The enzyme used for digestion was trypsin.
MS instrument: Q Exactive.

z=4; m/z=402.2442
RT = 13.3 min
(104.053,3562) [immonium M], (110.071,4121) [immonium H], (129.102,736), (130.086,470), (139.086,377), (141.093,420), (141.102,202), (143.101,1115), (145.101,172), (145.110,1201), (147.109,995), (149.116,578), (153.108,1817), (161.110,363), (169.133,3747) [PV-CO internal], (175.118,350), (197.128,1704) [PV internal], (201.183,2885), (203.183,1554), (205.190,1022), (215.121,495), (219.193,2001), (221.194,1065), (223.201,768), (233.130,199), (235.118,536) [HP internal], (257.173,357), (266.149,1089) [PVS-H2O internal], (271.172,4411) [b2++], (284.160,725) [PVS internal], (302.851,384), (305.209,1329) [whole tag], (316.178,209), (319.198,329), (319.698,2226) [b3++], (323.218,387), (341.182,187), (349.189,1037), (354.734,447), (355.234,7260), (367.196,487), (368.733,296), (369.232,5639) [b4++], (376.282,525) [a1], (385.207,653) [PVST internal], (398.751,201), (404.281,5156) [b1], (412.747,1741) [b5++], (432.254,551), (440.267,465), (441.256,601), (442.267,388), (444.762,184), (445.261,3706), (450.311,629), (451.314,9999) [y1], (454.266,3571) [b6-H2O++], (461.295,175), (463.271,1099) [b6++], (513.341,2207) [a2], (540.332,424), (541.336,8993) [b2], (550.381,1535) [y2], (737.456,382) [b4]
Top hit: (itraq8)-VHPVSTMVK(itraq8)
Confidence in the match: 0.99
PTMs: an iTRAQ 8-plex tag on the N-terminus and an iTRAQ 8-plex tag on K9
Matched intensity: 63%
Cleavages seen: 8 of 8
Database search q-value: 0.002
Residues the ladder does not order: none